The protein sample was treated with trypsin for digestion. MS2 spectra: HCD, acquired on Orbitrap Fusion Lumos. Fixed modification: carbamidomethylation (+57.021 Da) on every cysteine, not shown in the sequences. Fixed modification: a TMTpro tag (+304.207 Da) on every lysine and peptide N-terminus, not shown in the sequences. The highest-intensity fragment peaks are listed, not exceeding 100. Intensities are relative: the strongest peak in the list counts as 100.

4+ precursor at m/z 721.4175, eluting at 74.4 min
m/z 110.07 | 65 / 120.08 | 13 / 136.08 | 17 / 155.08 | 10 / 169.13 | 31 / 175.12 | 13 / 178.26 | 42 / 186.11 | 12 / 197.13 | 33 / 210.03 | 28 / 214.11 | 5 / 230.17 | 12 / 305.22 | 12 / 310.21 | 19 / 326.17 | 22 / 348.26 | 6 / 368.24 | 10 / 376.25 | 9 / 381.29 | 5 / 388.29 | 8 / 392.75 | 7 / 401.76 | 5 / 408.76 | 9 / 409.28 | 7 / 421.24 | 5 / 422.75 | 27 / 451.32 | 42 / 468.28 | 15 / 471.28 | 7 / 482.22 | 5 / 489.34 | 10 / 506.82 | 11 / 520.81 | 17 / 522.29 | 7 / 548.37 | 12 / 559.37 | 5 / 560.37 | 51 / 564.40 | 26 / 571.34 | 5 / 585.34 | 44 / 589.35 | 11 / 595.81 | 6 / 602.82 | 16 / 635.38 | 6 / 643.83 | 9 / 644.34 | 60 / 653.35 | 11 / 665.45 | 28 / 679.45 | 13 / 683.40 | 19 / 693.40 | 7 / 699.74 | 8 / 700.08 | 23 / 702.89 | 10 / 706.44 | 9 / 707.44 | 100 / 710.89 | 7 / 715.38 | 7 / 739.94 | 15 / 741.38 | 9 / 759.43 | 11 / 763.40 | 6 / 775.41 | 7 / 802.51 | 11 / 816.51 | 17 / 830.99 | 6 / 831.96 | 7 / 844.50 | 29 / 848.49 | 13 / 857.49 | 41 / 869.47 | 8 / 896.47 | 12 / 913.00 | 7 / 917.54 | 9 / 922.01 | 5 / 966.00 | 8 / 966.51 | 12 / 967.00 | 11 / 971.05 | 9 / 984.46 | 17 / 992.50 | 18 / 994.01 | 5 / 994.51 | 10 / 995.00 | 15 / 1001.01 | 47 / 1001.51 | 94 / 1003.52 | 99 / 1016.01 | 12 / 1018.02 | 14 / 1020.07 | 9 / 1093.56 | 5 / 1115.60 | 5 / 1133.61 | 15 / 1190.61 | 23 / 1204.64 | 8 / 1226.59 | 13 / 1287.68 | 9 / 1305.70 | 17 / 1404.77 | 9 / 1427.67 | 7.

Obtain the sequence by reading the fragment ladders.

The uncharged mass of the precursor at m/z 721.4175 (4+) is 2881.641 Da.

In the y series, reading runs from the C-terminus and begins at water plus a proton (19.018):
y1 451.32: +432.30 = K(+304.21)
y2 564.40: +113.08 = L/I
y3 665.45: +101.05 = T
y4 802.51: +137.06 = H
y5 917.54: +115.03 = D
y7 1133.61: +216.07 = possibly D + T, or E + S
y8 1204.64: +71.03 = A
y9 1305.70: +101.06 = T
y10 1404.77: +99.07 = V
Last y ion to whole peptide (MH+): 1477.88 = an unresolved gap

b series, read from the N-terminus, beginning at a proton (1.007):
b1 376.25: +375.24 = A with the terminal +304.21
b2 489.34: +113.09 = L/I
b3 560.37: +71.03 = A
b4 707.44: +147.07 = F
b5 844.50: +137.06 = H

Between the cleavages of b 844.50 and y 1404.77, by the precursor mass: 634.39 = an unresolved gap

From these steps alone: ALAFH<gap 634.39>VTA<gap 216.07>DHTLK. Each L may be isoleucine.

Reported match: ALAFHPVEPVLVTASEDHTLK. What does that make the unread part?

PVEPVL weighs 634.369, for the gap of 634.39.
SE weighs 216.075, for the gap of 216.07.
The whole peptide comes to 2881.620 Da, against 2881.641 measured.

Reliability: 90%
Labelled peaks: H immonium at 110.07; F immonium at 120.08; internal-PV-CO at 169.13; internal-PV at 197.13; cleaved tag at 305.22; internal-PVL at 310.21; internal-PVE at 326.17; a1 at 348.26; b1 at 376.25; y4-H2O++ at 392.75; y4++ at 401.76; internal-PVLV at 409.28; b5++ at 422.75; y1 at 451.32; b6++ at 471.28; b2 at 489.34; b7++ at 520.81; internal-PVEPV at 522.29; b3 at 560.37; y2 at 564.40; b8++ at 585.34; y9++ at 653.35; y3 at 665.45; a4 at 679.45; b10++ at 683.40; y10++ at 702.89; b4 at 707.44; b11++ at 739.94; y11++ at 759.43; y4 at 802.51; a5 at 816.51; b13-H2O++ at 830.99; b5 at 844.50; y13-H2O++ at 848.49; y13++ at 857.49; y14-H2O++ at 913.00; y5 at 917.54; y14++ at 922.01; y16++ at 1020.07; y7-H2O at 1115.60; y7 at 1133.61; y8 at 1204.64; y9-H2O at 1287.68; y9 at 1305.70; y10 at 1404.77